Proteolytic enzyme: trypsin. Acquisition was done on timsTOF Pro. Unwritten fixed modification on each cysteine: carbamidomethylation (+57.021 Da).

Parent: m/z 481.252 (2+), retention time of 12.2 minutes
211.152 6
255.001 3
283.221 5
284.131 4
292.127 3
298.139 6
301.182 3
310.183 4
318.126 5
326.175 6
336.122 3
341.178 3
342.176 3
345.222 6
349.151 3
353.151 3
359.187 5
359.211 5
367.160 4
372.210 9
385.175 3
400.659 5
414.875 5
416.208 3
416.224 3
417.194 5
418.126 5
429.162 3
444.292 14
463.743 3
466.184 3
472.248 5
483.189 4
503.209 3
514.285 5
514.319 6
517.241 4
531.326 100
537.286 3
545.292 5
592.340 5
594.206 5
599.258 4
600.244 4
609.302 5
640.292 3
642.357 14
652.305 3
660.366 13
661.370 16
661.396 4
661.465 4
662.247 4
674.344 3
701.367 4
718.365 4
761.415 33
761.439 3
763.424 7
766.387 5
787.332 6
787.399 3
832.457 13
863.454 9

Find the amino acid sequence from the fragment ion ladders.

The precursor is at m/z 481.252, its charge is 2+, and its neutral mass is 960.489 Da.

y series, read from the C-terminus, beginning at water plus a proton (19.018):
y(n) 345.222: +326.204 = an unread stretch
y(n) 444.292: +99.070 = V
y(n) 531.326: +87.034 = S
y(n) 660.366: +129.040 = E
y(n) 761.415: +101.049 = T
y(n) 832.457: +71.042 = A
Step from the final y ion to the whole peptide (MH+): 129.04 = E

What the steps support is EATESV[326.204 Da]; they leave the rest open.

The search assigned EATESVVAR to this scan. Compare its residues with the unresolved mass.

Gap 326.204 -> VAR (326.207)
Whole peptide: calculated 960.488 Da, measured 960.489.

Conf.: very high
Assignments:
y3: 345.222
y7-H2O²⁺: 372.210
y4: 444.292
precursor-H2O²⁺: 472.248
y5: 531.326
b6-H2O: 599.258
y6-H2O: 642.357
y6: 660.366
y7: 761.415
y8: 832.457